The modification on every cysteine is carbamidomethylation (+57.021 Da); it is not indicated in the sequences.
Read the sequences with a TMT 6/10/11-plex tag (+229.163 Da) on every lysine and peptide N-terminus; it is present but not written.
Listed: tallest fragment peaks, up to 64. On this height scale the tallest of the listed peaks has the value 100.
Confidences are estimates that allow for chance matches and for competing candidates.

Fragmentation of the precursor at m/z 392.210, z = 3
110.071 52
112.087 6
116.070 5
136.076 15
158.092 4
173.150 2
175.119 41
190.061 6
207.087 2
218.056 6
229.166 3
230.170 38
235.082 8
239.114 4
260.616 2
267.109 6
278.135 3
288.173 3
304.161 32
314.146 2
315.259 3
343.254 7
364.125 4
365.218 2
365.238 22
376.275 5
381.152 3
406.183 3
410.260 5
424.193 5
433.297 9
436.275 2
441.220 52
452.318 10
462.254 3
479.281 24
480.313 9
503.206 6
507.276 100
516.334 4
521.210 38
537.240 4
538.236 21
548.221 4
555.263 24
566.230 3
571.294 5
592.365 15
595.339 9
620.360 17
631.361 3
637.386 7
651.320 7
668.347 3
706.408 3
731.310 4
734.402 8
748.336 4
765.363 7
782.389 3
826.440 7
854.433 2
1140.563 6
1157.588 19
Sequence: YNLNHER
Est. probability: 99%
Other candidates: none close
Modified residues: only the fixed ones
Calculated mass: 1173.6094 Da
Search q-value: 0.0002
Protein match: Phosphate acyltransferase (plsX, P65738)
Organism: Staphylococcus aureus
Measured neutral mass: 1173.608 Da
Order not fixed by the main ion series: none
Interpreted peaks:
110.071 52 immonium H
112.087 6 immonium R-NH3
116.070 5 unknown
136.076 15 immonium Y
158.092 4 y(1)-NH3
173.150 2 unknown
175.119 41 y(1)
190.061 6 unknown
207.087 2 unknown
218.056 6 unknown
229.166 3 unknown
230.170 38 intact tag
235.082 8 unknown
239.114 4 internal HE-CO
260.616 2 unknown
267.109 6 internal HE
278.135 3 y(4)^2
288.173 3 unknown
304.161 32 y(2)
314.146 2 unknown
315.259 3 unknown
343.254 7 unknown
364.125 4 unknown
365.218 2 unknown
365.238 22 a(1)
376.275 5 unknown
381.152 3 internal NHE
406.183 3 unknown
410.260 5 unknown
424.193 5 y(3)-NH3
433.297 9 unknown
436.275 2 unknown
441.220 52 y(3)
452.318 10 unknown
462.254 3 unknown
479.281 24 a(2)
480.313 9 unknown
503.206 6 unknown
507.276 100 b(2)
516.334 4 unknown
521.210 38 unknown
537.240 4 unknown
538.236 21 y(4)-NH3
548.221 4 unknown
555.263 24 y(4)
566.230 3 unknown
571.294 5 unknown
592.365 15 a(3)
595.339 9 unknown
620.360 17 b(3)
631.361 3 unknown
637.386 7 unknown
651.320 7 y(5)-NH3
668.347 3 y(5)
706.408 3 a(4)
731.310 4 unknown
734.402 8 b(4)
748.336 4 unknown
765.363 7 y(6)-NH3
782.389 3 y(6)
826.440 7 unknown
854.433 2 b(5)-NH3
1140.563 6 unknown
1157.588 19 unknown

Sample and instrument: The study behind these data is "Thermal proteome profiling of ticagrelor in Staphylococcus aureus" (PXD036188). Sampled organism(s): Staphylococcus aureus. The sample: tmt mix: ticagrelor doses and temperatures (2D thermal proteome profiling). The peptides result from digestion with trypsin. The data come from Q Exactive.